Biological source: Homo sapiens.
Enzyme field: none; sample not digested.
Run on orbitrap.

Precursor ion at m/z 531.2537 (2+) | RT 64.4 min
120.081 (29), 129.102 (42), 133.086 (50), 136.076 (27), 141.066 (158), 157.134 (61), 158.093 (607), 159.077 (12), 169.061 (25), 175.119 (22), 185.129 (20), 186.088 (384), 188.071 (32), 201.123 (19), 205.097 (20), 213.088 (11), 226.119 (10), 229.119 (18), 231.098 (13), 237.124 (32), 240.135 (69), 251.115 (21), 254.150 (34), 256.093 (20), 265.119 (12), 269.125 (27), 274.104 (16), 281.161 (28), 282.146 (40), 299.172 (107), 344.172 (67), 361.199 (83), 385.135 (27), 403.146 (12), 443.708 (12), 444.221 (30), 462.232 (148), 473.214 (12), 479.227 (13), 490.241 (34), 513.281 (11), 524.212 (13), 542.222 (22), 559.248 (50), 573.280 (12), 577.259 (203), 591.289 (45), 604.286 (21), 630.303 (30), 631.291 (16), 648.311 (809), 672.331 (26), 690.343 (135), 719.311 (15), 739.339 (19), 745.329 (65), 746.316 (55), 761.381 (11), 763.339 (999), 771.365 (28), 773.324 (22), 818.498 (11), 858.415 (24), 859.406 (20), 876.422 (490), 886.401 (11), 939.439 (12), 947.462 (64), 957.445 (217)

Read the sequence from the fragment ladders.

Taking the precursor at m/z 531.2537 with its charge of 2+, we get a neutral mass of 1060.493 Da.

y series read C-terminus first; origin at water plus a proton (19.018):
y1 205.097: +186.079 = W
y2 361.199: +156.102 = R
y3 490.241: +129.042 = E
y4 591.289: +101.048 = T
y5 648.311: +57.022 = G
y6 763.339: +115.028 = D
y7 876.422: +113.083 = L/I
y8 947.462: +71.040 = A
Beyond the last y ion, up to the whole peptide (MH+): 114.04 = N

Reading from the N-terminal end, the b series starts at a proton (1.007):
b2 186.088: +185.081 = possibly A + N, or G + Q
b3 299.172: +113.084 = L/I

Assigned peptide NAIDGTERW, theoretical mass 1060.494 Da. These steps cannot tell L from I.

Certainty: very strong, 99%
Peaks accounted for: y6 763.339, y5 648.311, a2 158.093, y7 876.422, b2 186.088, internal-GT-H2O 141.066, b3 299.172, y2 361.199, y2-NH3 344.172, y6-H2O 745.329, y8 947.462, internal-AI-CO 157.134, y6-NH3 746.316, y4 591.289, b3-NH3 282.146, y3 490.241, internal-GTER 444.221, y5-H2O 630.303, b3-H2O 281.161, b2-NH3 169.061, y7-H2O 858.415, internal-AI 185.129, internal-DGT-H2O 256.093, y1 205.097, internal-ID-CO 201.123, internal-ID 229.119, y5-NH3 631.291, internal-DGT 274.104, internal-TE 231.098, y4-H2O 573.280, internal-GT 159.077, y3-NH3 473.214, internal-DGTE 403.146, internal-TE-H2O 213.088